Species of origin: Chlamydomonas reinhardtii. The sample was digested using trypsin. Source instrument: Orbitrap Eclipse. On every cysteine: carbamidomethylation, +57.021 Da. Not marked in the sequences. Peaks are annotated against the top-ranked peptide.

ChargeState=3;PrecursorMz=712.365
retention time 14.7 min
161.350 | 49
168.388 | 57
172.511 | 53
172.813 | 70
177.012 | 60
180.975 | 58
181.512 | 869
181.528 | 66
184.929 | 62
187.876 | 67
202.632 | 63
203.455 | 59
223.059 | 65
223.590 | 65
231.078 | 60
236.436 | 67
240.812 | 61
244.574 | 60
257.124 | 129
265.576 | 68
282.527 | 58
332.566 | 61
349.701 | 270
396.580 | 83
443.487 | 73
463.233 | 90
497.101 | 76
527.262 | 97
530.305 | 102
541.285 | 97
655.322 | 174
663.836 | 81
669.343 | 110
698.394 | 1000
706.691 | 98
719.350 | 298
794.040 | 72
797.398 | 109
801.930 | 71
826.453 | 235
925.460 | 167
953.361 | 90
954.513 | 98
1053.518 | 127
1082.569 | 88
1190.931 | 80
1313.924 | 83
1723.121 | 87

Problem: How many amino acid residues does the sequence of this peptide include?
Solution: 19 amino acid residues.

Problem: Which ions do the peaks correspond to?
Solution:
* 257.12 = internal-QQ
* 349.70 = y8++
* 463.23 = b7++
* 527.26 = b8++
* 530.31 = y6+
* 541.29 = b4+
* 655.32 = b10++
* 669.34 = b5+
* 698.39 = y8+
* 706.69 = precursor-NH3+++
* 719.35 = b11++
* 797.40 = b6+
* 826.45 = y9+
* 925.46 = b7+
* 954.51 = y10+
* 1053.52 = b8+
* 1082.57 = y11+

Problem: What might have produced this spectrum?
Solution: RQQQQQQQQQQPAAAAAAR
How sure: 99%
Next best: none